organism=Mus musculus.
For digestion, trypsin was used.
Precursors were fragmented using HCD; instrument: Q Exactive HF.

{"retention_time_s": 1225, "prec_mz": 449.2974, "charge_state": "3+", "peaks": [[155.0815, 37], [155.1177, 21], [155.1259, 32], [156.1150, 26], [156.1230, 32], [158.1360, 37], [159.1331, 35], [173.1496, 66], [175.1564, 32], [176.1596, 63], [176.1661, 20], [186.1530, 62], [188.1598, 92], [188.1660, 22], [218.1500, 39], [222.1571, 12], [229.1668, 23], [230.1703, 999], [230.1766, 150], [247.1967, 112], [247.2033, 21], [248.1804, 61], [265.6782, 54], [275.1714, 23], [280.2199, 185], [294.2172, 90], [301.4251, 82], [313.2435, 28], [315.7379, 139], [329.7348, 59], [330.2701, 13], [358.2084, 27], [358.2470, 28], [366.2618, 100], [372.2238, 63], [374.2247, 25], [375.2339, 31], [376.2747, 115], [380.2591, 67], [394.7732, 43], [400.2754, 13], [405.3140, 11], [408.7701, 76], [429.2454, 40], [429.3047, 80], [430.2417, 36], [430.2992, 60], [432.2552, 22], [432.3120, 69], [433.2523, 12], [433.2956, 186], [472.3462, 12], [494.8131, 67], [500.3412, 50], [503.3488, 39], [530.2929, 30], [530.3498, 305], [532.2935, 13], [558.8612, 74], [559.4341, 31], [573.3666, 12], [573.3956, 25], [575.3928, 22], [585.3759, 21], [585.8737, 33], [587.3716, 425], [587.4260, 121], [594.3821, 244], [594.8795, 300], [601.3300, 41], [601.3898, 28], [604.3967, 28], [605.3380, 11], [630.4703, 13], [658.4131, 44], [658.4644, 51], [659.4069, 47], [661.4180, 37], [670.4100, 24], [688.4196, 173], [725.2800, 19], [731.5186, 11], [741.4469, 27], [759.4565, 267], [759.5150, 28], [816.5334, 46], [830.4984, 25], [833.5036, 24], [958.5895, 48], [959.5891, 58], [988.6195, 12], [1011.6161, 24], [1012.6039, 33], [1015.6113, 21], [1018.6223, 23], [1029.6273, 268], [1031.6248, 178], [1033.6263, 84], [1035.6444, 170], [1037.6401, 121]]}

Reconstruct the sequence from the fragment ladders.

The precursor ion at m/z 449.2974 carries charge 3+, so its neutral mass is 1344.870 Da.

y series from the C-terminal end, starting value H2O + H+ (19.018):
y1 376.2747: +357.2569 = K(+229.16)
y2 433.2956: +57.0209 = G
y3 530.3498: +97.0542 = P
y4 587.3716: +57.0218 = G
y5 688.4196: +101.0480 = T
y6 759.4565: +71.0369 = A
Interval from the last y ion to the full peptide (MH+): 586.42 = K(+229.16) with the terminal +229.16

b ladder (N-terminus first), start = proton (1.007):
b1 587.4260: +586.4187 = K(+229.16) with the terminal +229.16
b2 658.4644: +71.0384 = A
b3 759.5150: +101.0506 = T
b4 816.5334: +57.0184 = G
From the last b ion up to MH+ less water: 511.33 = a stretch of undetermined residues

The peptide in the match is [TMT6plex]-K[TMT6plex]ATGPGK[TMT6plex], at 1344.870 Da by calculation.

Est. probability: 99%
Labelled peaks:
cleaved tag: 230.1703
y3²⁺: 265.6782
b1²⁺: 294.2172
b2²⁺: 329.7348
y1: 376.2747
b3²⁺: 380.2591
b4²⁺: 408.7701
y2: 433.2956
y3: 530.3498
a1: 559.4341
y4: 587.3716
b1: 587.4260
a2: 630.4703
b2: 658.4644
y5-H2O: 670.4100
y5: 688.4196
a3: 731.5186
y6-H2O: 741.4469
y6: 759.4565
b3: 759.5150
b4: 816.5334